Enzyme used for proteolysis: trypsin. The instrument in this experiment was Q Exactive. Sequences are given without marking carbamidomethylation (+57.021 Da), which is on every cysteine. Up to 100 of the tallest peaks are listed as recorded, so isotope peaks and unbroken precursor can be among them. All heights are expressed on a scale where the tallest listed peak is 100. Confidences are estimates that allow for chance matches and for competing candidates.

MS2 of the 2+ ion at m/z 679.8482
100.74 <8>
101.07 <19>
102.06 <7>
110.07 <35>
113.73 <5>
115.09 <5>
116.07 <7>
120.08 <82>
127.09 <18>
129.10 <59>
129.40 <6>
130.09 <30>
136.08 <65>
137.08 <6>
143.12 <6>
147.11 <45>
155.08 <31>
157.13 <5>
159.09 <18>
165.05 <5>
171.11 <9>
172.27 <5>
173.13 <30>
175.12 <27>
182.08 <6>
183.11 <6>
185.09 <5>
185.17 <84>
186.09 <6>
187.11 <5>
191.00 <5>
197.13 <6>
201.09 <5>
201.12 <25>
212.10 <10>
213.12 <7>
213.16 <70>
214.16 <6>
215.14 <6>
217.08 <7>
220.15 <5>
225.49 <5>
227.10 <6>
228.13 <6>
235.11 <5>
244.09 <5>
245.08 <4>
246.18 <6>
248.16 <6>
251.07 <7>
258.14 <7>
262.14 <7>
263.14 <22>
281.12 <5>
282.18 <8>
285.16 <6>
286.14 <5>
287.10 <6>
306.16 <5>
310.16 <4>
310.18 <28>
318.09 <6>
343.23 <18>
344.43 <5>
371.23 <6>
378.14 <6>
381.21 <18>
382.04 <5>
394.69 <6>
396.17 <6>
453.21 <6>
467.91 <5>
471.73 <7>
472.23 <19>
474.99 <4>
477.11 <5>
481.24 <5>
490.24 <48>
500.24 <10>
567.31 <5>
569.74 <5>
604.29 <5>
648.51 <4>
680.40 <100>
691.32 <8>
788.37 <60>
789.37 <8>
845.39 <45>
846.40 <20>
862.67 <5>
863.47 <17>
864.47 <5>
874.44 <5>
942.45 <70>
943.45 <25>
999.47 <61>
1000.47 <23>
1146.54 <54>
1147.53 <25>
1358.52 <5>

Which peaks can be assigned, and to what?
175.12 (y1), 306.16 (y2), 490.24 (y4), 604.29 (y5), 691.32 (y6), 788.37 (y7), 394.69 (y7^2), 845.39 (y8), 942.45 (y9), 471.73 (y9^2), 999.47 (y10), 500.24 (y10^2), 1146.54 (y11), 213.16 (b2), 472.23 (y4-H2O), 185.17 (a2), 127.09 (GP-CO internal), 155.08 (GP internal), 185.09 (PS internal), 212.10 (NP internal), 453.21 (PGPSN internal), 120.08 (imm F), 789.37 (y7 13C), 846.40 (y8 13C), 943.45 (y9 13C), 1000.47 (y10 13C), 1147.53 (y11 13C)

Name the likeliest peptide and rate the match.
VLFGPGPSNPSMR (0.99)

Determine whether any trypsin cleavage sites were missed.
No missed sites.